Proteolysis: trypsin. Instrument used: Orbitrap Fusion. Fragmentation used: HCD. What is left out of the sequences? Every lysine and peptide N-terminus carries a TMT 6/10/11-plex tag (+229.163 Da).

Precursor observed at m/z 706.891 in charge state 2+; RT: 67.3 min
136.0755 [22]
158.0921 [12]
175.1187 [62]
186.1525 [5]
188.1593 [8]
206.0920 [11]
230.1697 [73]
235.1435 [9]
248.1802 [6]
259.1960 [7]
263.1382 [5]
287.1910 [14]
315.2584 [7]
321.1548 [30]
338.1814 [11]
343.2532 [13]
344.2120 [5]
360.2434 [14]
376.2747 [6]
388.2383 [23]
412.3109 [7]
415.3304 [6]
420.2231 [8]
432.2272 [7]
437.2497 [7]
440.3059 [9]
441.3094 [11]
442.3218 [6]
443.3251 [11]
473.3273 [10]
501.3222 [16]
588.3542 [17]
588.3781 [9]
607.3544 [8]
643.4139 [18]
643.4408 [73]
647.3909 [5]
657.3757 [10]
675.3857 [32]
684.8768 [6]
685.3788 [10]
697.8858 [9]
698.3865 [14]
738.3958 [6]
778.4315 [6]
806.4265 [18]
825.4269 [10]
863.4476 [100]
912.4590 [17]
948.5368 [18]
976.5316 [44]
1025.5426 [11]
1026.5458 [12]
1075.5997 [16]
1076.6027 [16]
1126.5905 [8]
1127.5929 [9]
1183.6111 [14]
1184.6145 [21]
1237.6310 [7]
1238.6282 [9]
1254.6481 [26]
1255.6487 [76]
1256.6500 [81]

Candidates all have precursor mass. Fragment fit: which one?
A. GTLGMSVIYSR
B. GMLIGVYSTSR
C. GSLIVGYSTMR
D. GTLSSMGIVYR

Candidate D: GTLSSMGIVYR.

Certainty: very high, 99%
Peak annotations:
136.0755,imm(Y)
158.0921,y1-17
175.1187,y1
230.1697,cleaved tag
235.1435,int VY-28
259.1960,a1
263.1382,int VY
287.1910,b1
321.1548,y2-17
338.1814,y2
360.2434,a2
388.2383,b2
420.2231,y3-17
437.2497,y3
473.3273,a3
501.3222,b3
588.3542,b4
607.3544,y5
647.3909,a5
657.3757,b5-18
675.3857,b5
697.8858,precursor-18^2
698.3865,precursor-18^2+i
738.3958,y6
778.4315,a6
806.4265,b6
825.4269,y7
863.4476,b7
912.4590,y8
948.5368,a8
976.5316,b8
1025.5426,y9
1026.5458,y9+i
1075.5997,b9
1076.6027,b9+i
1126.5905,y10
1127.5929,y10+i